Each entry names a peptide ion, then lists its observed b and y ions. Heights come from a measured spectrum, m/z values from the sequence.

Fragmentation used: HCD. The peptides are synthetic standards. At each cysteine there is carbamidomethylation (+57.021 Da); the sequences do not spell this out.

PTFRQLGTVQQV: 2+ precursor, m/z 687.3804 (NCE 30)
1276.701=5.0 "y11"
1175.653=8.0 "y10"
1128.616=86.0 "b10"
1000.557=100.0 "b9"
901.489=45.0 "b8"
800.441=19.0 "b7"
744.425=12.0 "y7"
743.420=39.0 "b6"
631.341=6.0 "y6"
630.336=12.0 "b5"
628.841=40.0 "b11++"
564.812=59.0 "b10++"
502.277=9.0 "b4"
500.782=16.0 "b9++"
473.272=4.0 "y4"
451.248=31.0 "b8++"
400.724=3.0 "b7++"
374.203=16.0 "y3"
372.214=3.0 "b6++"
246.145=43.0 "y2"
199.108=8.0 "b2"
118.086=6.0 "y1"

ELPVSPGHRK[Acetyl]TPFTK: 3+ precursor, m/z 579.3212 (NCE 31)
1297.701=2.0 "y11"
1210.669=5.0 "y10"
747.415=100.0 "y13++"
698.888=33.0 "y12++"
649.354=90.0 "y11++"
605.838=40.0 "y10++"
557.312=3.0 "y9++"
528.801=2.0 "y8++"
492.282=8.0 "y4"
248.160=5.0 "y2"
243.134=6.0 "b2"
147.113=2.0 "y1"

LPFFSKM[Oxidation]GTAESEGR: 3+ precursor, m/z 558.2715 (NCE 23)
780.362=43.8 "y14++"
731.835=100.0 "y13++"
658.301=62.5 "y12++"
648.295=18.7 "y6"
584.767=31.3 "y11++"
577.258=12.5 "y5"
448.215=12.5 "y4"
358.213=6.2 "b3"
232.140=6.2 "y2"
211.144=25.0 "b2"

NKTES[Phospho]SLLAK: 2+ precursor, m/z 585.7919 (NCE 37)
953.434=11.0 "b8"
928.439=10.0 "y8"
531.350=12.0 "y5"
444.318=13.0 "y4"
344.193=9.0 "b3"
331.234=36.0 "y3"
243.145=38.0 "b2"
218.150=90.0 "y2"
147.113=100.0 "y1"

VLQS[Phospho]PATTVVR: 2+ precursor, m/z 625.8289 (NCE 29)
1151.582=3.0 "y10"
1038.498=4.0 "y9"
910.439=29.0 "y8"
743.441=100.0 "y7"
646.388=12.0 "y6"
576.295=26.0 "y10++"
575.351=23.0 "y5"
519.753=28.0 "y9++"
474.303=18.0 "y4"
373.256=8.0 "y3"
372.224=8.0 "y7++"
341.218=10.0 "b3"
274.187=8.0 "y2"
213.160=25.0 "b2"
175.119=15.0 "y1"

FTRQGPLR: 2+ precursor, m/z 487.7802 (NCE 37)
800.441=19.0 "b7"
687.357=6.0 "b6"
590.305=55.0 "b5"
570.336=9.0 "y5"
533.283=9.0 "b4"
442.277=10.0 "y4"
405.224=5.0 "b3"
385.256=5.0 "y3"
295.656=6.0 "b5++"
288.203=4.0 "y2"
267.145=4.0 "b4++"
175.119=100.0 "y1"

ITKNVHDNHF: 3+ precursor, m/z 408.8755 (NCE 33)
882.385=76.0 "y7"
768.342=35.0 "y6"
669.274=100.0 "y5"
556.268=54.0 "y9++"
532.215=48.0 "y4"
505.744=34.0 "y8++"
441.696=10.0 "y7++"
417.188=44.0 "y3"
335.141=26.0 "y5++"
303.145=53.0 "y2"
215.139=11.0 "b2"
166.086=41.0 "y1"